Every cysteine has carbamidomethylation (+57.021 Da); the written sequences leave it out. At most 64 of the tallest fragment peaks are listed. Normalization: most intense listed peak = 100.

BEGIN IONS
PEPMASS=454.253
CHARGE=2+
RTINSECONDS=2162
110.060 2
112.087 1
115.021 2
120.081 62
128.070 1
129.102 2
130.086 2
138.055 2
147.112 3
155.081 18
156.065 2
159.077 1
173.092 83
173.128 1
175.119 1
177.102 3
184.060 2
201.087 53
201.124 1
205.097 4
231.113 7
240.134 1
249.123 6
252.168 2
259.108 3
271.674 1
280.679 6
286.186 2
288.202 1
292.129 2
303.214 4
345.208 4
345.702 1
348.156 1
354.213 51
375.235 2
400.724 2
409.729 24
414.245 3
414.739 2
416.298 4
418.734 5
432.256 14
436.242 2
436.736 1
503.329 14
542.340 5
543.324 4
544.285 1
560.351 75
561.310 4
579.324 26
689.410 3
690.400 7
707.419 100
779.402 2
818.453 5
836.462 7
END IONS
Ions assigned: 112.087 = imm R-17 | 120.081 = imm F | 129.102 = y1-18 | 130.086 = y1-17 | 147.112 = y1 | 173.092 = a2 | 173.128 = internal-SL-28 | 177.102 = internal-FG-28 | 201.087 = b2 | 201.124 = internal-SL | 205.097 = internal-FG | 252.168 = y4(2+) | 271.674 = y5-18(2+) | 280.679 = y5(2+) | 286.186 = y2-17 | 292.129 = internal-FGS | 303.214 = y2 | 345.208 = y6-18(2+) | 345.702 = y6-17(2+) | 348.156 = b3 | 354.213 = y6(2+) | 409.729 = y7-18(2+) | 414.245 = internal-GSLR | 416.298 = y3 | 418.734 = y7(2+) | 503.329 = y4 | 542.340 = y5-18 | 543.324 = y5-17 | 560.351 = y5 | 689.410 = y6-18 | 707.419 = y6 | 818.453 = y7-18 | 836.462 = y7
Likeliest peptide: AEFGSLRK
Est. probability: 99%
Elemental formula: C40H66N12O12; Share of listed intensity explained: 83%; Cleavages seen: 7 of 7; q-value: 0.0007; Precursor neutral mass: 906.491 Da; Peptide ends: one end was not made by the enzyme

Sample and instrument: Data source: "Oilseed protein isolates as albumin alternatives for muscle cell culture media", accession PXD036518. The sample: organism: Glycine max; material: soybean protein isolate; extract: alkaline extraction, acid precipitation, soluble at pH 7.2, ultrafiltration 3 kDa. Digested with trypsin. How were the spectra acquired? On Orbitrap Exploris 480, using HCD.